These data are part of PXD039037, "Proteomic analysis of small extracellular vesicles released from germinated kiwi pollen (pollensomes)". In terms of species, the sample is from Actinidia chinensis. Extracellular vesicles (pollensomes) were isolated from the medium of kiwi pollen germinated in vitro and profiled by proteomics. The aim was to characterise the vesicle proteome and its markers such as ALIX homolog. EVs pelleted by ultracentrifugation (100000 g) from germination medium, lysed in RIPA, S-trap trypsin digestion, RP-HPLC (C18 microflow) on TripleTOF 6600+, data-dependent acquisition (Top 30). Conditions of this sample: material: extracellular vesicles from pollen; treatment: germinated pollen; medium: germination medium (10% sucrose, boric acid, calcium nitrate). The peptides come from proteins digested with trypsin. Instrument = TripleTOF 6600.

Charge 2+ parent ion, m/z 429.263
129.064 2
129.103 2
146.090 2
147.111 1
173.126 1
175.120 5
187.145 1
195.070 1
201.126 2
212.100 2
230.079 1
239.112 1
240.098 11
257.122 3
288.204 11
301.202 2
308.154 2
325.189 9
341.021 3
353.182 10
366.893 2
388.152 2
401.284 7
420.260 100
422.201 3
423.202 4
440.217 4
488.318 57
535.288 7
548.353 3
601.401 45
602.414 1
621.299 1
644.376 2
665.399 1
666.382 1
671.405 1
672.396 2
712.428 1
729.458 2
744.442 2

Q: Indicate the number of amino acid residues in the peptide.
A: A total of 7 residues.

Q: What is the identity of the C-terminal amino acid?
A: It is arginine (R).

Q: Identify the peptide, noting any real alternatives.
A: QQISLLR, probability 99%

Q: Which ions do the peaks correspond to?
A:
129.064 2 none
129.103 2 none
146.090 2 none
147.111 1 none
173.126 1 none
175.120 5 y1
187.145 1 none
195.070 1 none
201.126 2 none
212.100 2 none
230.079 1 none
239.112 1 b2-H2O
240.098 11 b2-NH3
257.122 3 b2
288.204 11 y2
301.202 2 y5++
308.154 2 none
325.189 9 none
341.021 3 none
353.182 10 b3-NH3
366.893 2 none
388.152 2 none
401.284 7 y3
420.260 100 parent-H2O++
422.201 3 none
423.202 4 none
440.217 4 b4-NH3
488.318 57 y4
535.288 7 none
548.353 3 none
601.401 45 y5
602.414 1 none
621.299 1 none
644.376 2 none
665.399 1 b6-H2O
666.382 1 b6-NH3
671.405 1 none
672.396 2 none
712.428 1 y6-NH3
729.458 2 y6
744.442 2 none